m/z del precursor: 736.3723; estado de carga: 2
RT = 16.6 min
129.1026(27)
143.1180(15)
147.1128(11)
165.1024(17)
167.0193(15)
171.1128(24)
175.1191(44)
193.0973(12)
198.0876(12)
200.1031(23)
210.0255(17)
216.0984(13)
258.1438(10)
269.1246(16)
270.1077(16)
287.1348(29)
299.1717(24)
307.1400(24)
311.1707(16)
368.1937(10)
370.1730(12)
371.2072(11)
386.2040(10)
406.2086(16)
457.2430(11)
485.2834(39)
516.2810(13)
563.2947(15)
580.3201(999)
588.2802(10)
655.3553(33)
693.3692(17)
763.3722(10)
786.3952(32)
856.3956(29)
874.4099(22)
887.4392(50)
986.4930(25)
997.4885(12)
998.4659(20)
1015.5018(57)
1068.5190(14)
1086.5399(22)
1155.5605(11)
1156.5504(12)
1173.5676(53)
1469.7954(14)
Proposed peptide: VAQSAQTMGP(+15.99)PNVR (confidence 0.60); alternatively VAQSAQTM(+15.99)GPPNVR (confidence 0.35)
Protein match: Uncharacterized protein (MELA_02082, A0A564ZLG0)
Location: 477-490
Neutral mass: 1470.730 Da
Fragment matches under the best match:
a2: 143.1180
b2: 171.1128
y1: 175.1191
internal AQS-18: 269.1246
internal AQS: 287.1348
b3: 299.1717
internal PNV: 311.1707
b4-18: 368.1937
y3-17: 371.2072
b4: 386.2040
b5: 457.2430
y4: 485.2834
y6: 655.3553
y7: 786.3952
b9-18: 856.3956
b9: 874.4099
y8: 887.4392
y9-18: 997.4885
y9-17: 998.4659
y9: 1015.5018
y10-18: 1068.5190
y10: 1086.5399
y11-18: 1155.5605
y11-17: 1156.5504
y11: 1173.5676

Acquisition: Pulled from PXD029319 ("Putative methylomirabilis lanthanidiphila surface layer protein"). The sample originates from Candidatus Methylomirabilis lanthanidiphila. Recorded for this sample: material: enriched S-layer patches from bioreactor enrichment culture; medium: nitrite mineral medium with methane; extract: S-layer enrichment (SDS boiling, ultracentrifugation). Proteins were digested with trypsin. The data come from Q Exactive.